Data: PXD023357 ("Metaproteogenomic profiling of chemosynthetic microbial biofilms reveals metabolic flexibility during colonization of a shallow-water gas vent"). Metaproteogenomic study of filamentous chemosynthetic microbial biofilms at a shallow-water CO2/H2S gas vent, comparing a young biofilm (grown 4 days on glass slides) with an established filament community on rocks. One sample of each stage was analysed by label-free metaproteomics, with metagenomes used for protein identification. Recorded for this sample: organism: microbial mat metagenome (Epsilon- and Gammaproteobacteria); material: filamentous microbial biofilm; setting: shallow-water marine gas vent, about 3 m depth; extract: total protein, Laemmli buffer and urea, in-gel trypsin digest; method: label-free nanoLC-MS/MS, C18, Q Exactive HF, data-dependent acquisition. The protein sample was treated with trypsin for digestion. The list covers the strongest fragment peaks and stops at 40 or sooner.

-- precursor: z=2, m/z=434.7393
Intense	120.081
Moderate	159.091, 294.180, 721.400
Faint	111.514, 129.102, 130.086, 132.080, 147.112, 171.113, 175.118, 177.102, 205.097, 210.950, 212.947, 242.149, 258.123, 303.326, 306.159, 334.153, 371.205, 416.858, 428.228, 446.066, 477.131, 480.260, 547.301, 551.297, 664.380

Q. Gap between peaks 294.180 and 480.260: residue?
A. A residue mass of 186.079, that of tryptophan (W), matches the observed gap of 186.080.

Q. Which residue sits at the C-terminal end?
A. That is lysine (K).

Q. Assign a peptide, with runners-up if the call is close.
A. FGIAWFK
Estimated probability: 99%

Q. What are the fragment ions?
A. 147.11 [y1], 294.18 [y2], 480.26 [y3], 551.30 [y4], 664.38 [y5], 721.40 [y6], 205.10 [b2], 129.10 [y1-H2O], 130.09 [y1-NH3], 371.21 [b4-H2O], 177.10 [a2], 171.11 [int GI], 242.15 [int GIA], 258.12 [int AW], 306.16 [int WF-CO], 334.15 [int WF], 428.23 [int GIAW], 120.08 [imm(F)], 159.09 [imm(W)]

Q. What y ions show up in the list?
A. y1, y2, y3, y4, y5 and y6.

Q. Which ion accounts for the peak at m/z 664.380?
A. The ion y5 gives the peak at m/z 664.380; it corresponds to the last 5 residues (IAWFK), charge 1+.

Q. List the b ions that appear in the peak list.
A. b2.